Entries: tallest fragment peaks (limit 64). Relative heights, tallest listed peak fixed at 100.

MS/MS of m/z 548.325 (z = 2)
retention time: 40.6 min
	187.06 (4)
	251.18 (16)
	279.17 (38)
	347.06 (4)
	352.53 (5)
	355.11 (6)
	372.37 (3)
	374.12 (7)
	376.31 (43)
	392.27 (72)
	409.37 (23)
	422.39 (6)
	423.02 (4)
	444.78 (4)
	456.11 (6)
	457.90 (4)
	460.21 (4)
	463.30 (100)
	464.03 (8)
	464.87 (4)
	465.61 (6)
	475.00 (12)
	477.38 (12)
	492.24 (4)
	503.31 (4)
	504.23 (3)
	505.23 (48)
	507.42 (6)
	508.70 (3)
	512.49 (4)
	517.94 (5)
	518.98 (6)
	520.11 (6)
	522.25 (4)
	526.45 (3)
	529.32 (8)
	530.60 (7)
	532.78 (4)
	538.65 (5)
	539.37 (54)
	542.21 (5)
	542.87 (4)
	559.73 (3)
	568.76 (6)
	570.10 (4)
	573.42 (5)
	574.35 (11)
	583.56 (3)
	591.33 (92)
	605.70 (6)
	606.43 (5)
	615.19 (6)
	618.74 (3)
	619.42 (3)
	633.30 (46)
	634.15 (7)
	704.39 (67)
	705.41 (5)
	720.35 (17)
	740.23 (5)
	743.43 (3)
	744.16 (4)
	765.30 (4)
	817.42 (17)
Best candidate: MFILQSK[TMT6plex] (50%) or MFLIQSK[TMT6plex] (50%)
Observed mass: 1094.635 Da
What each peak is, assuming the first:
  376.31 y(1)
  463.30 y(2)
  591.33 y(3)
  704.39 y(4)
  817.42 y(5)
  409.37 y(5)++
  279.17 b(2)
  392.27 b(3)
  505.23 b(4)
  633.30 b(5)
  720.35 b(6)
  574.35 y(3)-NH3
  374.12 b(3)-H2O
  251.18 a(2)
  539.37 p-H2O++
  634.15 b(5) isotope
  705.41 y(4) isotope

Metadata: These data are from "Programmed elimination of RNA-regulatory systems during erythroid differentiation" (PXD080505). Species listed for the study: Homo sapiens and Mus musculus. The sample: material: sorted blood reticulocytes; method: TMT multiplexed, SPS-MS3 with FAIMS; fraction: BPRP fraction 02. The digesting enzyme was trypsin. The fragments were produced by CID. Fragment tolerance: 0.5 m/z.